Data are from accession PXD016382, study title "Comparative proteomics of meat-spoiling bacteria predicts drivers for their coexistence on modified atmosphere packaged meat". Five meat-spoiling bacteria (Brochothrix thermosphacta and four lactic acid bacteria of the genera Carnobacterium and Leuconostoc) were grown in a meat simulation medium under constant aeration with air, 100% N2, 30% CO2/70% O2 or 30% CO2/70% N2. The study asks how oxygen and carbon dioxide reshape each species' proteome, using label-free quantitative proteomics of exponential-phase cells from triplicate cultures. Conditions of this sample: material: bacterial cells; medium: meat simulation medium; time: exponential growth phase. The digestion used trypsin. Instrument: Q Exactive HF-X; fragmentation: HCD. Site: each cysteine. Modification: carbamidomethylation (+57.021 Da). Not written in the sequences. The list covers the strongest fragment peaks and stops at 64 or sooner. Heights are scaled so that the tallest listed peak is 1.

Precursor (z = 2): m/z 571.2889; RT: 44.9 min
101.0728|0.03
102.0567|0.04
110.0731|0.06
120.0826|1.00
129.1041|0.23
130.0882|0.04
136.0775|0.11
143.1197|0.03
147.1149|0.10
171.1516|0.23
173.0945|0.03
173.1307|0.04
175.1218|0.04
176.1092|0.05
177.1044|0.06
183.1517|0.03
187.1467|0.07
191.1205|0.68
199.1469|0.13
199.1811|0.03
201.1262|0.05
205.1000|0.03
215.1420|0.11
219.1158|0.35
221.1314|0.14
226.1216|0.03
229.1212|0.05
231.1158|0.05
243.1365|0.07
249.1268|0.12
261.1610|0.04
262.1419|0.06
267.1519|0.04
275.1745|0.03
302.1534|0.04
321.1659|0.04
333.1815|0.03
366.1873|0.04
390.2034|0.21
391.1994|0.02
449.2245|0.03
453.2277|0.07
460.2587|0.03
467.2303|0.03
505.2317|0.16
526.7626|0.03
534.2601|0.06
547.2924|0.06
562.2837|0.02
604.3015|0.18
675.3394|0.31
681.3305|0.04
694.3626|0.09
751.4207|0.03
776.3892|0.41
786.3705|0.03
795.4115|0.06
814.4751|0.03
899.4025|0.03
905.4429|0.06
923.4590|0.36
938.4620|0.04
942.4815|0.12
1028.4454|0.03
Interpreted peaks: 147.1149 = y1+ +K | 262.1419 = y2+ +D | 333.1815 = y3+ +A | 390.2034 = y4+ +G | 505.2317 = y5+ +D | 604.3015 = y6+ +V | 675.3394 = y7+ +A | 776.3892 = y8+ +T | 923.4590 = y9+ +F | 219.1158 = b2+ +AF | 366.1873 = b3+ +F | 467.2303 = b4+ +T | 129.1041 = y1-H2O+ | 130.0882 = y1-NH3+ | 905.4429 = y9-H2O+ | 453.2277 = y9-H2O++ | 526.7626 = y10-H2O++ | 449.2245 = b4-H2O+ | 191.1205 = a2+ | 562.2837 = precursor-H2O++ | 173.0945 = int(TA) | 221.1314 = int(FT-CO) | 231.1158 = int(FT-H2O) | 249.1268 = int(FT) | 120.0826 = F immonium
ID: AFFTAVDGADK, probability 99%
Modifications: none; Calculated mass: 1140.5451 Da; Intensity explained: 69%; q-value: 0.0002; Protein's organism: Carnobacterium maltaromaticum; Observed mass: 1140.563 Da; Order not shown by the fragments: A1-F2